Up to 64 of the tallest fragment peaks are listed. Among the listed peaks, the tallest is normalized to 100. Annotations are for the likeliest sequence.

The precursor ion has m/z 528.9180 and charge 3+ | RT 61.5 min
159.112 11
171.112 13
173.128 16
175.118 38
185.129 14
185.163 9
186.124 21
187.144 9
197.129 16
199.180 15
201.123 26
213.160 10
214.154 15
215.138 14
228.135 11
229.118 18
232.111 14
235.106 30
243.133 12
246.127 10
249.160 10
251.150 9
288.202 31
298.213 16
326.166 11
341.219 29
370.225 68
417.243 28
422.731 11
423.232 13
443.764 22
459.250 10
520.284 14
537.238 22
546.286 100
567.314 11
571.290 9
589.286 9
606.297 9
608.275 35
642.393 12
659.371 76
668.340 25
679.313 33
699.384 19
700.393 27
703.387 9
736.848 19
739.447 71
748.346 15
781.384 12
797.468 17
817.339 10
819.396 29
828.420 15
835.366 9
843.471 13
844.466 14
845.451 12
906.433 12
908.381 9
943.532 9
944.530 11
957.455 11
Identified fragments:
546.29 y4
659.37 y5
175.12 y1
608.28 b6
679.31 b7
288.20 y2
819.40 y6
417.24 y3
537.24 b5
906.43 y7
228.14 GVA internal
Ranked matches:
1) DQHGVAASC(cam)LEELR, 99%
Mods: carbamidomethylation on C9
Mass error: -2.5 ppm
Cleavages seen: 9 of 13
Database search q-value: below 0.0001
Precursor neutral mass: 1583.732 Da
Residues whose order the peaks leave open: D1-V5

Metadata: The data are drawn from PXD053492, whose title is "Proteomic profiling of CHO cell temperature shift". Taxon: Cricetulus griseus. Recorded for this sample: strain: CHO-K1 (monoclonal antibody producing); material: cells; medium: SFM-II; treatment: temperature shift to 31 °C. Digested with trypsin. MS instrument: Orbitrap Eclipse | fragmentation: HCD.